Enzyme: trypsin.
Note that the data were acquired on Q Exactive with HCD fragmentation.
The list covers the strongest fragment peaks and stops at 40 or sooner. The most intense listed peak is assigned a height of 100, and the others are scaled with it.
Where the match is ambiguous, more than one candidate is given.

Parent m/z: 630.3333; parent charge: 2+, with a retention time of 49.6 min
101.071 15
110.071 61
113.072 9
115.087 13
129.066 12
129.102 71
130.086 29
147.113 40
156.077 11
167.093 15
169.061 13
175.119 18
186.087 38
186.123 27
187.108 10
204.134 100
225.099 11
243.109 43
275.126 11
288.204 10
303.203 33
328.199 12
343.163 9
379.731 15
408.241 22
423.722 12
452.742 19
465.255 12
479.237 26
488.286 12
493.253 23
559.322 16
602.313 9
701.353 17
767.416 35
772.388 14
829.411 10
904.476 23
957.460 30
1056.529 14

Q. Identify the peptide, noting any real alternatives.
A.
1. GQGIHHAAGQVGK [99%]

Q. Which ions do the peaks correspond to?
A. 101.071 is Imm-Q; 110.071 is Imm-H; 129.066 is internal-AG; 129.102 is y1-H2O; 130.086 is y1-NH3; 147.113 is y1; 169.061 is b2-NH3; 186.087 is b2; 186.123 is y2-H2O; 187.108 is y2-NH3; 204.134 is y2; 225.099 is b3-H2O; 243.109 is b3; 275.126 is internal-HH; 303.203 is y3; 452.742 is y9++; 465.255 is a5; 479.237 is b10++; 488.286 is y5; 493.253 is b5; 559.322 is y6; 701.353 is b7; 767.416 is y8; 772.388 is b8; 829.411 is b9; 904.476 is y9; 957.460 is b10; 1056.529 is b11

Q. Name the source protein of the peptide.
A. Suprabasin (SBSN, Q6UWP8), residues 225 to 237.

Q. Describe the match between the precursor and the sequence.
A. From the calculated m/z, 630.3338, an error of -0.8 ppm follows.

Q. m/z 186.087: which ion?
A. The signal at m/z 186.087 is annotated b2: the first 2 residues (GQ), charge 1+.

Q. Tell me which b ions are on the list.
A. b2, b3, b5, b7, b8, b9, b10 and b11.